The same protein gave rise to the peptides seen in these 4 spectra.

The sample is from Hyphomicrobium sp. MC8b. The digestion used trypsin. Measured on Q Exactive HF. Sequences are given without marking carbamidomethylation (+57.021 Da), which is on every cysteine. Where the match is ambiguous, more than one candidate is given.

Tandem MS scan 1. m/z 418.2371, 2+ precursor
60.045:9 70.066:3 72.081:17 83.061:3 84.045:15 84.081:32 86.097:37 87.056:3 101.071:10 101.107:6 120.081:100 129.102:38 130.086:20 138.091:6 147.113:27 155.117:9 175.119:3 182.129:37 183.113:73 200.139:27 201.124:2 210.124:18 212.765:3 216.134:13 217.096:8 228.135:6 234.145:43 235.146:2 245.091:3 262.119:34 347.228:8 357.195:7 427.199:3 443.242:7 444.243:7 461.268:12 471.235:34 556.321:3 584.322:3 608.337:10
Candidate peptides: {"QVFNISK": 0.99}
Assigned peaks:
60.045 → Imm-S
72.081 → Imm-V
84.045 → Imm-Q-NH3
84.081 → Imm-K-NH3
86.097 → Imm-L/I
87.056 → Imm-N
101.071 → a1
101.107 → Imm-K
120.081 → Imm-F
129.102 → y1-H2O
130.086 → y1-NH3
147.113 → y1
183.113 → internal IS-H2O
200.139 → a2
201.124 → internal IS
210.124 → b2-H2O
216.134 → y2-H2O
228.135 → b2
234.145 → y2
262.119 → internal FN
347.228 → y3
357.195 → b3-H2O
444.243 → y4-NH3
461.268 → y4
471.235 → b4-H2O
584.322 → b5-H2O
608.337 → y5

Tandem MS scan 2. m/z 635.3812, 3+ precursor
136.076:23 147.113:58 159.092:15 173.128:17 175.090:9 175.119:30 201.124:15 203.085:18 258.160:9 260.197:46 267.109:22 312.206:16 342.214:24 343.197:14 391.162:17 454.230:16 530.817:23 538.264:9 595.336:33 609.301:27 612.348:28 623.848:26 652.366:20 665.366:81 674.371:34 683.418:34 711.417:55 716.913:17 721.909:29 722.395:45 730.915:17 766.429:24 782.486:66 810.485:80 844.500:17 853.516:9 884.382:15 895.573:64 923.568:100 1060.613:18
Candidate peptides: {"LLRDNVVIHEGTLAILK": 0.99}
Assigned peaks:
147.113 → y1
260.197 → y2
267.109 → internal HE
343.197 → internal GTLA
530.817 → b9++
595.336 → b10++
612.348 → b5
623.848 → b11++
665.366 → b12-H2O++
674.371 → b12++
683.418 → a6
711.417 → b6
721.909 → b13-H2O++
722.395 → b13-NH3++
730.915 → b13++
766.429 → b14++
782.486 → a7
810.485 → b7
895.573 → a8
923.568 → b8
1060.613 → b9

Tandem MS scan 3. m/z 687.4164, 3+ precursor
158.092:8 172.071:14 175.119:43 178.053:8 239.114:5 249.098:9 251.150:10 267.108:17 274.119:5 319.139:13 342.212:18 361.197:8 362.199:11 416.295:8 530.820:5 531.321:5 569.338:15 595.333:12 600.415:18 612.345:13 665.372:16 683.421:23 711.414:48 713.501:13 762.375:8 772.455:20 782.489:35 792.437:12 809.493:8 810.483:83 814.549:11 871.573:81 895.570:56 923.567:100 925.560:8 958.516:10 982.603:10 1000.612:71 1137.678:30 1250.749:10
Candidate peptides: {"LLRDNVVIHEGTLAILKR": 0.99}
Assigned peaks:
158.092 → y1-NH3
175.119 → y1
239.114 → internal HE-CO
249.098 → internal HE-H2O
251.150 → internal IH
267.108 → internal HE
416.295 → y3
530.820 → b9++
531.321 → b9++ iso1
569.338 → y10++
595.333 → b10++
600.415 → y5
612.345 → b5
665.372 → b12-H2O++
683.421 → a6
711.414 → b6
713.501 → y6
782.489 → a7
810.483 → b7
814.549 → y7
871.573 → y8
895.570 → a8
923.567 → b8
982.603 → y9-H2O
1000.612 → y9
1137.678 → y10
1250.749 → y11

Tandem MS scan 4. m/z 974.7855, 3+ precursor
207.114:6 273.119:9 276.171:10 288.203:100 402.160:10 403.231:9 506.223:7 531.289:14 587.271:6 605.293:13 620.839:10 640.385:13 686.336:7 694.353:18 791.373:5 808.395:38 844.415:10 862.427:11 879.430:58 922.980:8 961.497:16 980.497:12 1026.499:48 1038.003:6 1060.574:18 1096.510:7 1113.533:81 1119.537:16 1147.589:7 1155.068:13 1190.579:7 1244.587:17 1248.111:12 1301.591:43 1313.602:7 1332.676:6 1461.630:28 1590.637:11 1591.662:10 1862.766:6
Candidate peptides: {"FKDDVKEVVAGQECGM[Oxidation]SFANYQDIR": 0.99}
Assigned peaks:
276.171 → b2
288.203 → y2
403.231 → y3
506.223 → b4
531.289 → y4
605.293 → b5
694.353 → y5
791.373 → y6-NH3
808.395 → y6
844.415 → b7-H2O
862.427 → b7
879.430 → y7
961.497 → b8
1026.499 → y8
1060.574 → b9
1096.510 → y9-NH3
1113.533 → y9
1862.766 → y16

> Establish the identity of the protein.
Translation initiation factor IF-2 (infB, N0B8Q3, Hyphomicrobium denitrificans).

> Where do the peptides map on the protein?
QVFNISK (824-830), LLRDNVVIHEGTLAILK (852-868), LLRDNVVIHEGTLAILKR (852-869), FKDDVKEVVAGQECGMSFANYQDIR (870-894).

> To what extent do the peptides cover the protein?
Of the 911 residues in the protein, the peptides cover 50, or 5%.